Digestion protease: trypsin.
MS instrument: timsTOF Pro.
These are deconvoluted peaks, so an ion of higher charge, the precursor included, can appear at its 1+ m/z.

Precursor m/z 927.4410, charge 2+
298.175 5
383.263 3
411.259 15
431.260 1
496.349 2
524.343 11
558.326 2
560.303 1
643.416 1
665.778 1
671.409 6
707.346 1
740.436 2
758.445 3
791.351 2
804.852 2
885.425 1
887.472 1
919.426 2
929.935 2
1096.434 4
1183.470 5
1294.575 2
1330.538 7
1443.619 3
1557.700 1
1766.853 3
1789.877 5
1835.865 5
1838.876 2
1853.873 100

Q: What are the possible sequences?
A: SPLIIFSDC(cam)NM(ox)ENAVK [0.99]

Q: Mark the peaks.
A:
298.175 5 b3
383.263 3 a4
411.259 15 b4
431.260 1 y4
496.349 2 a5
524.343 11 b5
558.326 2 ?
560.303 1 y5
643.416 1 a6
665.778 1 y11++
671.409 6 b6
707.346 1 y6
740.436 2 b7-H2O
758.445 3 b7
791.351 2 ?
804.852 2 ?
885.425 1 ?
887.472 1 ?
919.426 2 ?
929.935 2 ?
1096.434 4 y9
1183.470 5 y10
1294.575 2 b11
1330.538 7 y11
1443.619 3 y12
1557.700 1 ?
1766.853 3 y15
1789.877 5 ?
1835.865 5 ?
1838.876 2 ?
1853.873 100 prec

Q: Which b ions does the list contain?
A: b3, b4, b5, b6, b7 and b11.

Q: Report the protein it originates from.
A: 4-trimethylaminobutyraldehyde dehydrogenase (Aldh9a1, Q9JLJ2), residues 259 to 274.